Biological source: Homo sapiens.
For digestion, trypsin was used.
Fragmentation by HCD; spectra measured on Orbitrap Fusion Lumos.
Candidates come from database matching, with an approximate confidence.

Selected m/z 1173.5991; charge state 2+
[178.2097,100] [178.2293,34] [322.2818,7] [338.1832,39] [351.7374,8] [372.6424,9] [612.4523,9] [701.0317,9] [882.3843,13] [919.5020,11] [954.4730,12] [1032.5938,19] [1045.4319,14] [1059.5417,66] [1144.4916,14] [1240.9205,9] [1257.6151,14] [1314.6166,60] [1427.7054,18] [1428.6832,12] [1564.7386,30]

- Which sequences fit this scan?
  VEPITK[GG]HIGLVYSGMGPDYR
Confidence: very strong
Competing matches: none in contention

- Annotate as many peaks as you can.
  {"y18++": 1059.5417, "y12": 1314.6166, "y2": 338.1832, "y14": 1564.7386, "b8": 1032.5938, "y13": 1427.7054, "y10": 1144.4916, "y11": 1257.6151, "y9": 1045.4319, "y8": 882.3843, "y16++": 954.4730, "b7": 919.5020}

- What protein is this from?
  Proteasome subunit alpha type-2 (PSMA2, P25787), residues 65 to 84.

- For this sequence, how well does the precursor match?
  The theoretical value, m/z 1173.5992, yields a relative error of -0.1 ppm.